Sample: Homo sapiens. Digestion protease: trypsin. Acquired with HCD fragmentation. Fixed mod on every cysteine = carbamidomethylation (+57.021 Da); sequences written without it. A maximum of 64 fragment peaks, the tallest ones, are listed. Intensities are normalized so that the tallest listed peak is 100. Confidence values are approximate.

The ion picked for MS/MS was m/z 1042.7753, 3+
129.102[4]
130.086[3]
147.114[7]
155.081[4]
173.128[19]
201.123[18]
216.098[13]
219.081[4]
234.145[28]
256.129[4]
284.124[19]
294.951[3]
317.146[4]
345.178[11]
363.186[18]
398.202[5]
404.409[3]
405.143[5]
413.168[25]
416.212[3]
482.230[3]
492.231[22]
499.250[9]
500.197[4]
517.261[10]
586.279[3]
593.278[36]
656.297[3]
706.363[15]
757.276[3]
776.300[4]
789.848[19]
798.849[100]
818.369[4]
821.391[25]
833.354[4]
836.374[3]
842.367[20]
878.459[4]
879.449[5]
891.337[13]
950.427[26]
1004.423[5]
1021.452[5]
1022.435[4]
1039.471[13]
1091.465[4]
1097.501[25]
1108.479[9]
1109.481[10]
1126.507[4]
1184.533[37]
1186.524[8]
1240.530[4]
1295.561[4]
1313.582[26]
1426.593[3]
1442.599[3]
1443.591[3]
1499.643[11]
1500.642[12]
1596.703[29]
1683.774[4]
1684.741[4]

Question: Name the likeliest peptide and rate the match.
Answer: SLSQTSSYNASMADSPGEESFEDLTEESK, near certain

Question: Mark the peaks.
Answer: 798.849 = y(14)^2 | 1184.533 = y(10) | 593.278 = y(5) | 1596.703 = y(14) | 234.145 = y(2) | 950.427 = y(8) | 1313.582 = y(11) | 413.168 = internal PGEE | 1097.501 = y(9) | 821.391 = y(7) | 492.231 = y(4) | 842.367 = y(15)^2 | 284.124 = internal PGE | 173.128 = a(2) | 789.848 = y(14)-18^2 | 201.123 = b(2) | 363.186 = y(3) | 706.363 = y(6) | 1039.471 = b(10) | 216.098 = internal SQ | 1500.642 = y(13) 13C | 345.178 = y(3)-18 | 1499.643 = y(13) | 517.261 = b(5) | 1109.481 = b(11)-17 | 1108.479 = b(11)-18 | 499.250 = b(5)-18 | 147.114 = y(1) | 398.202 = b(4)-18 | 405.143 = internal SMAD | 1021.452 = b(10)-18 | 317.146 = internal SQT | 500.197 = internal PGEES | 1295.561 = y(11)-18 | 1240.530 = b(12)-17 | 155.081 = internal PG | 129.102 = y(1)-18 | 833.354 = y(15)-18^2 | 1126.507 = b(11) | 1022.435 = b(10)-17 | 219.081 = internal SM | 1443.591 = b(14) | 1426.593 = b(14)-17 | 836.374 = b(8)-18 | 416.212 = b(4) | 586.279 = b(6)-18 | 130.086 = y(1)-17 | 1442.599 = y(12)

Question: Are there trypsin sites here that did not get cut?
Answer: No.